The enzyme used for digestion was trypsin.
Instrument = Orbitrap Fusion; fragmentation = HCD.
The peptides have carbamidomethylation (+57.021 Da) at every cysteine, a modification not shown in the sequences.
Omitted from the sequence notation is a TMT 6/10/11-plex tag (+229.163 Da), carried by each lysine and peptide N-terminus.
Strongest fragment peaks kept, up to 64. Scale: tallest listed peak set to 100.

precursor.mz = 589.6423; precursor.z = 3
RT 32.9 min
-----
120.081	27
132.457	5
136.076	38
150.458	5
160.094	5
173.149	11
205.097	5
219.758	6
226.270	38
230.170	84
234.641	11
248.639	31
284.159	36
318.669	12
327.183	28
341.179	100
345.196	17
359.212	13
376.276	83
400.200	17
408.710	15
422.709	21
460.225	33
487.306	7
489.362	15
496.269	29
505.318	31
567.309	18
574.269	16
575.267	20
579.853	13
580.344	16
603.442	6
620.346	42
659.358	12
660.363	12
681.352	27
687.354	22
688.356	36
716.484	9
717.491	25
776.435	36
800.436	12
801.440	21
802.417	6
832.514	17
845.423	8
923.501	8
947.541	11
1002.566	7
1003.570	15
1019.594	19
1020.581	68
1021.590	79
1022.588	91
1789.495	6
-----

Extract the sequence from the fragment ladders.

The precursor sits at m/z 589.6423 with charge 3+, so the neutral mass is 1765.905 Da.

The y ions, taken from the C-terminus, build up from water plus a proton (19.018):
y1 376.276: +357.258 = K(+229.16)
y2 505.318: +129.042 = E
y3 620.346: +115.028 = D
y ion 776.435: +156.089 = maybe R, or G + V; order not shown
y ion 923.501: +147.066 = F
Taking the last y ion from MH+ leaves 843.41 = an unresolved gap

Here is the b series, read from the N-terminus and starting from a proton (1.007):
b1 359.212: +358.205 = E with the terminal +229.16
b2 496.269: +137.057 = H
b3 567.309: +71.040 = A
b4 681.352: +114.043 = N

Given the precursor mass, the b ion at 681.352 and the y ion at 923.501 break bonds that are 163.07 apart: Y

Partial sequence: EHANYF(156.089 Da)DEK.

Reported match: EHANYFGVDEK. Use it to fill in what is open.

156.089 Da is GV, whose residues add up to 156.090.
Total: 1765.904 Da calculated, 1765.905 Da from the precursor.

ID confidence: almost certain, 99%
Ions assigned: 120.081 (immonium F), 136.076 (immonium Y), 230.170 (cleaved tag), 248.639 (b2^2), 284.159 (b3^2), 341.179 (b4^2), 359.212 (b1), 376.276 (y1), 422.709 (b5^2), 487.306 (y2-H2O), 496.269 (b2), 505.318 (y2), 567.309 (b3), 620.346 (y3), 681.352 (b4), 776.435 (y5), 923.501 (y6)